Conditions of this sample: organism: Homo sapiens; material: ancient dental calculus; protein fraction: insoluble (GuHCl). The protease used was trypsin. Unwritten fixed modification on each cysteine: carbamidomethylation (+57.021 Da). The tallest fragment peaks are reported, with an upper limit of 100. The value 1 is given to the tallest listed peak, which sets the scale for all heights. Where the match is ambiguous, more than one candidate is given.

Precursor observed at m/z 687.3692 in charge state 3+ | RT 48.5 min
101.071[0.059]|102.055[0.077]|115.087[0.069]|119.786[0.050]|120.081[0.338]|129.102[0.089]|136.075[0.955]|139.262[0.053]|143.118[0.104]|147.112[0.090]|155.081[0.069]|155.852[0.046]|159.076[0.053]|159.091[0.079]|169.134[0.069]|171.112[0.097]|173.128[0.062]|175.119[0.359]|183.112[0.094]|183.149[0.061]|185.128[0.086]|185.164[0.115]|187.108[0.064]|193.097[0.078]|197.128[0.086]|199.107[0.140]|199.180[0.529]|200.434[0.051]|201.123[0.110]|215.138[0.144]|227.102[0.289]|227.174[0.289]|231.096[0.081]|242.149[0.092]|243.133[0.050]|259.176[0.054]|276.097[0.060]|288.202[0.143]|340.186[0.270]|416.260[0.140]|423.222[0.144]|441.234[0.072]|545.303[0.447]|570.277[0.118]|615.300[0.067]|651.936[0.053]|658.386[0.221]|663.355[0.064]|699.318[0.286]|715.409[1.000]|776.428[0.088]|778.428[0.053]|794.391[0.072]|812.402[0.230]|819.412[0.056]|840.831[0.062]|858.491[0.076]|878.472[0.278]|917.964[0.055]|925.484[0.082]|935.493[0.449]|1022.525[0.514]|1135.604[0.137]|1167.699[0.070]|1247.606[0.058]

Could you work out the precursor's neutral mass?
Taking the proton mass 1.00728 off the m/z and then multiplying by 3 gives 2059.086 Da.

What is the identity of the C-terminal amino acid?
Arginine, written R.

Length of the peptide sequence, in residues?
18 residues.

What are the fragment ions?
175.119: y1, 288.202: y2, 416.260: y3, 545.303: y4, 658.386: y5, 715.409: y6, 878.472: y7, 935.493: y8, 1022.525: y9, 1135.604: y10, 227.174: b2, 925.484: b8, 778.428: b7-H2O, 199.180: a2, 143.118: int(GL-CO), 171.112: int(GL), 173.128: int(LS-CO), 183.112: int(LS-H2O), 197.128: int(LT-H2O), 199.107: int(PE-CO), 201.123: int(LS), 215.138: int(LT), 227.102: int(PE), 231.096: int(TE), 242.149: int(QL), 243.133: int(EL), 340.186: int(LPE), 441.234: int(PELT), 570.277: int(PELTE), 699.318: int(PELTEE), 101.071: Q immonium, 102.055: E immonium, 136.075: Y immonium

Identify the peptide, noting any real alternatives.
ILPELTEELSGYGLEQLR (0.99)

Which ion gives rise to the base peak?
m/z 715.409 is identified as y6, representing the last 6 residues (GLEQLR), charge 1+.

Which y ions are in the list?
y1, y2, y3, y4, y5, y6, y7, y8, y9 and y10.